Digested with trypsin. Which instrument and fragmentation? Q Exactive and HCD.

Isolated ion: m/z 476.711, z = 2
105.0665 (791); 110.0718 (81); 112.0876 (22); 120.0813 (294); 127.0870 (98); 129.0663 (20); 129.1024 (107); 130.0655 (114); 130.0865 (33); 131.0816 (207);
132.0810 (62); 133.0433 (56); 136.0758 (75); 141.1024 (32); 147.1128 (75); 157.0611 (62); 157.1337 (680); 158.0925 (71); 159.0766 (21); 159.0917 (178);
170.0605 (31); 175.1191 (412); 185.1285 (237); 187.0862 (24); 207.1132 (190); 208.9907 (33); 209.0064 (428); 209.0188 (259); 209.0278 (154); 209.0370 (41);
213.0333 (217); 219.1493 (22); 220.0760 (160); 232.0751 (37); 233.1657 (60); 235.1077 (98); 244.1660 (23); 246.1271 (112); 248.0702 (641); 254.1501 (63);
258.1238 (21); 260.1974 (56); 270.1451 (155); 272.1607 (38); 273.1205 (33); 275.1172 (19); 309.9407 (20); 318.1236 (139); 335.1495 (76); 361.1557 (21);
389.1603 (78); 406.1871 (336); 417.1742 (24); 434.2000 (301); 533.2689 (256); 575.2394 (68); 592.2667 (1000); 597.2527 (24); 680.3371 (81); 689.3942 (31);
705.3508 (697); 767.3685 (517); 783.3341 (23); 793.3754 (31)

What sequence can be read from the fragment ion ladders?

The uncharged mass of the precursor at m/z 476.711 (2+) is 951.407 Da.

From a start of water plus a proton (19.018), the y ions read from the C-terminal end:
y1 175.1191: +156.1013 = R
y2 335.1495: +160.0304 = C(+57.02)
y3 406.1871: +71.0376 = A
y4 592.2667: +186.0796 = W
y5 705.3508: +113.0841 = L/I
What is left from the last y ion to MH+: 247.06 = a gap that fits C(+57.02) + S (order open)

The b ladder begins at 1.007 (a proton) and is read from the N-terminus:
b2 248.0702: +247.0629 = a gap that fits C(+57.02) + S (order open)
b3 361.1557: +113.0855 = L/I

Sequence with mass gaps: <gap 247.0629>LWAC(+57.02)R. Each L may be isoleucine.

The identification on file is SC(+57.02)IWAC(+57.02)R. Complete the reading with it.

SC(+57.02) weighs 247.063, for the gap of 247.0629.
Total: 951.405 Da calculated, 951.407 Da from the precursor.

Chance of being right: 0.99
Assigned peaks: 592.2667 is y4+ | 705.3508 is y5+ | 248.0702 is b2+ | 175.1191 is y1+ | 406.1871 is y3+ | 159.0917 is Imm-W | 220.0760 is a2+ | 318.1236 is y2-NH3+ | 389.1603 is y3-NH3+ | 335.1495 is y2+ | 158.0925 is y1-NH3+ | 575.2394 is y4-NH3+ | 133.0433 is Imm-C(cam) | 112.0876 is Imm-R-NH3 | 361.1557 is b3+